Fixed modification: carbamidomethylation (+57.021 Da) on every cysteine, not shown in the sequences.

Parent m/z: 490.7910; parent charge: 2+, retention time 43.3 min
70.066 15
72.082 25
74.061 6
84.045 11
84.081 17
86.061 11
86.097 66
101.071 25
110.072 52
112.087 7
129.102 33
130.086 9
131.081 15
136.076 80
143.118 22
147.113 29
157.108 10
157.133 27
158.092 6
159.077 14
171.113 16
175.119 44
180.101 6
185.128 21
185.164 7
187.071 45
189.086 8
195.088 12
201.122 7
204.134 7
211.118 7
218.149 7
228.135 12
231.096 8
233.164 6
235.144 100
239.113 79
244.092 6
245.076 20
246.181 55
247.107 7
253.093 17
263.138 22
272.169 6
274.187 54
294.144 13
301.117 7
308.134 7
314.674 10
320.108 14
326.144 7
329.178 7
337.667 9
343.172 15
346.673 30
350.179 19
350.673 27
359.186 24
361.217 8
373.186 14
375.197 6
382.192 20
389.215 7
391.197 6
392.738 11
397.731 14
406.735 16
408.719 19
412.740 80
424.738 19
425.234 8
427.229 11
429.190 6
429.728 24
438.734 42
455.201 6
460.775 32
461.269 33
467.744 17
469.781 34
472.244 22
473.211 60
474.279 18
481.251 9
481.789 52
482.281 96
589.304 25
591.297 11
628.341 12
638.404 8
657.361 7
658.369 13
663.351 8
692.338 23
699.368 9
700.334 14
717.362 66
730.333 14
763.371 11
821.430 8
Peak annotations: {"175.119": "y1 +R", "272.169": "y2 +P", "638.404": "y5 +PLR", "412.740": "y7 2+ +GE", "343.172": "b3 +RGE", "157.108": "y1-H2O", "158.092": "y1-NH3", "326.144": "b3-NH3", "481.789": "precursor-H2O 2+", "482.281": "precursor-NH3 2+", "70.066": "immonium P", "84.045": "immonium E-H2O", "86.097": "immonium L/I", "112.087": "immonium R-NH3"}
Top candidate: RGEPLRPR
Confidence: 85%
Elemental formula: C41H73N17O11; Calculated mass: 979.5675 Da; Precursor error: -0.1 ppm; Matched intensity: 20%; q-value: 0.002; Order taken from the database: G2-E3, P4-R6

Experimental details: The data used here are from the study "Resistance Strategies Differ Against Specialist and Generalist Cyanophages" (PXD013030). Recorded for this sample: organism: Synechococcus; treatment: uninfected. The peptides come from proteins digested with trypsin. Mass spectrometer Q Exactive, fragmentation HCD.